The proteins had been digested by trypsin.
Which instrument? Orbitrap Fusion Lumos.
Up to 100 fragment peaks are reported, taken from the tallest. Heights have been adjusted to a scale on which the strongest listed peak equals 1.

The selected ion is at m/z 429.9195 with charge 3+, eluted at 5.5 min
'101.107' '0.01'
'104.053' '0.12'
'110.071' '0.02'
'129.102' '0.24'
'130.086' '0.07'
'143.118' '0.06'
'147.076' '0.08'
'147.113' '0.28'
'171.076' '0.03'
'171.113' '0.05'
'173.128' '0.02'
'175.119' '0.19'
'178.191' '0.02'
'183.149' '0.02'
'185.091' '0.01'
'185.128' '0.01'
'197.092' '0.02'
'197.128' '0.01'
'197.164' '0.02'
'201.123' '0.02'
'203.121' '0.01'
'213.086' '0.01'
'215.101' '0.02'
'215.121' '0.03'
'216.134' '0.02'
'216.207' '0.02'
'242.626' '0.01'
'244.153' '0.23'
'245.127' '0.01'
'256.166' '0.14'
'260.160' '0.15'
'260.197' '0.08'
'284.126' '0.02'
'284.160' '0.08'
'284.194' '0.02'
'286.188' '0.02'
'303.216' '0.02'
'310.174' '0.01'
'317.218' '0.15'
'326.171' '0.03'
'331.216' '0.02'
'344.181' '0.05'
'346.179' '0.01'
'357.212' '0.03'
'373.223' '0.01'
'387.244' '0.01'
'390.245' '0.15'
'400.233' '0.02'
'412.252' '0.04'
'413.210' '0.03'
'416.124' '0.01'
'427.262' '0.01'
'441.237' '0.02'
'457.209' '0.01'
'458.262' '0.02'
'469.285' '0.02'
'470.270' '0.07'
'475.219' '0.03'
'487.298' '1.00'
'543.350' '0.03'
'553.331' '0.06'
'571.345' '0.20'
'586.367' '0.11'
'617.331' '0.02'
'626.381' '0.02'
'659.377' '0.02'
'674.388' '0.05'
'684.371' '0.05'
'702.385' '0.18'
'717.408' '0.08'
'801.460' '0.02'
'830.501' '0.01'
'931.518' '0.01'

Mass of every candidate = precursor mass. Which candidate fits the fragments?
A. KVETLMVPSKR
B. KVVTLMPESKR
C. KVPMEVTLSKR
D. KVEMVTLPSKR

Option A: KVETLMVPSKR.

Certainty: almost certain, 99%
Identified fragments:
a1: 101.107
imm(M): 104.053
y1: 175.119
internal PS: 185.091
internal VP: 197.128
internal SK: 216.134
y4 2+: 244.153
internal VPS: 284.160
y2-NH3: 286.188
y2: 303.216
internal ETL-H2O: 326.171
internal ETL: 344.181
internal TLM: 346.179
b3: 357.212
y3-NH3: 373.223
y3: 390.245
internal VPSK: 412.252
b4-NH3: 441.237
b4: 458.262
y4-H2O: 469.285
y4-NH3: 470.270
internal ETLM: 475.219
y4: 487.298
a5: 543.350
b5-H2O: 553.331
b5: 571.345
y5: 586.367
a6: 674.388
b6-H2O: 684.371
b6: 702.385
y6: 717.408
b7: 801.460
y7: 830.501